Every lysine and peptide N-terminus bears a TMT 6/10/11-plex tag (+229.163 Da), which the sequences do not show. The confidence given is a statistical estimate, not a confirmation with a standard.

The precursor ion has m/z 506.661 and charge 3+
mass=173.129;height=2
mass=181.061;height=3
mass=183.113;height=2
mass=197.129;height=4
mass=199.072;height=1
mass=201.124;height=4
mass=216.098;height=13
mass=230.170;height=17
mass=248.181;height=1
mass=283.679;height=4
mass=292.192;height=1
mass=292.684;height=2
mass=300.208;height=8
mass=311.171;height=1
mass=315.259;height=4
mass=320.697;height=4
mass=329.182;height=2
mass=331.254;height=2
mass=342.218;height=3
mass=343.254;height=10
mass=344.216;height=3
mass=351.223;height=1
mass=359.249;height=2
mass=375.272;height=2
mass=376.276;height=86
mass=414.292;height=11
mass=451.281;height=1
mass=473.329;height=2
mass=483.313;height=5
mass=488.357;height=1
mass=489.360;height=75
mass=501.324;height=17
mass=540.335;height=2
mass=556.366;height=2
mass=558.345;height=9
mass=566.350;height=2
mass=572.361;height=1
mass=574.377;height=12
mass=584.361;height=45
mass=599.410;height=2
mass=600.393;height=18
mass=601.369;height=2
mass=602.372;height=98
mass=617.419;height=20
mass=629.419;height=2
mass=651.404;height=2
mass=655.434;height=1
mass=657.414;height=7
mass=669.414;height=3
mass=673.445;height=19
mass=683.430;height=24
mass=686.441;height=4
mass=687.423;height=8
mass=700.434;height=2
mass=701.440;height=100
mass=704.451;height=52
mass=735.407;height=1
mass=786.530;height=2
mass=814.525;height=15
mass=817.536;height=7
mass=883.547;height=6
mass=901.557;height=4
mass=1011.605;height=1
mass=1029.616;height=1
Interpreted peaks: y1 +K = 376.276; y2 +L = 489.360; y3 +Q = 617.419; y4 +S = 704.451; y5 +I = 817.536; b1 +L = 343.254; b2 +A = 414.292; b3 +S = 501.324; b4 +T = 602.372; b5 +V = 701.440; b6 +I = 814.525; b7 +S = 901.557; b8 +Q = 1029.616; y1-NH3 = 359.249; y3-H2O = 599.410; y3-NH3 = 600.393; y4-H2O = 686.441; y4-NH3 = 687.423; y4-NH3++ = 344.216; b3-H2O = 483.313; b4-H2O = 584.361; b5-H2O = 683.430; b7-H2O = 883.547; b8-H2O = 1011.605; a1 = 315.259; a3 = 473.329; a4 = 574.377; a5 = 673.445; a6 = 786.530; int. TV-CO = 173.129; int. TV-H2O = 183.113; int. TV = 201.124; int. SQ = 216.098; int. ISQ-H2O = 311.171; int. ISQ = 329.182; tag ion = 230.170
Assignment: LASTVISQLK [99%]
Modified residues: only the fixed ones; Bonds covered: 9 of 9; Source protein: Leucine-rich PPR motif-containing protein, mitochondrial (bsf, Q9VJ86); Residues: 1296-1305; Residues whose order the peaks leave open: none

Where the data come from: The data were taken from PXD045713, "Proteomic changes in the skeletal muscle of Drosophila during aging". Sampled organism(s): Drosophila melanogaster. The sample: run type: fraction series; strain: w1118; material: thorax (skeletal muscle), male; mixed conditions: age 1 week and 8 weeks; fraction: 15. The digestion used trypsin. Which instrument and fragmentation? Orbitrap Fusion and HCD.